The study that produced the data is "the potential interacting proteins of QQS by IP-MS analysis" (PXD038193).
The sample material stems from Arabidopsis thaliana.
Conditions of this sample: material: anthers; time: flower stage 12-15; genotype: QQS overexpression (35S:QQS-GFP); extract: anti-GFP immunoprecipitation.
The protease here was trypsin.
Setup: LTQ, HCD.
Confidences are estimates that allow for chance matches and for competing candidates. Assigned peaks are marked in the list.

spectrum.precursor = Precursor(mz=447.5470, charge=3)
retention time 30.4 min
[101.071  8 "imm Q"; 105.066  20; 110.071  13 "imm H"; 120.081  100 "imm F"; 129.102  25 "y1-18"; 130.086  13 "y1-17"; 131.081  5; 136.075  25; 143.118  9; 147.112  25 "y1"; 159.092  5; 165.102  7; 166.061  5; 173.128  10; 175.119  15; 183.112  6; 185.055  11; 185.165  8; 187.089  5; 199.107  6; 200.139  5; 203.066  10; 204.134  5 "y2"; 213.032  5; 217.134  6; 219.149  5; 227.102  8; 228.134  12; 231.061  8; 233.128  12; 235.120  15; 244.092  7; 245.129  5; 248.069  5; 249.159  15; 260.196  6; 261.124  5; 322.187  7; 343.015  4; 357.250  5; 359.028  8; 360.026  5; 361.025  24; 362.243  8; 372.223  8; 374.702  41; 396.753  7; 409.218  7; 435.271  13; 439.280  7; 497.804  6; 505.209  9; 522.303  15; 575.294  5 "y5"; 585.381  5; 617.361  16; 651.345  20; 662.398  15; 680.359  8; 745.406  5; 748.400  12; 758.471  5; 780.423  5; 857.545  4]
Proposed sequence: FDQVFESFHGK [90%]
Molecular formula: C63H85N15O18
Intensity explained: 27%
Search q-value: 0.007
Observed mass: 1339.619 Da
Order not fixed by the main ion series: F1-E6, S7-H9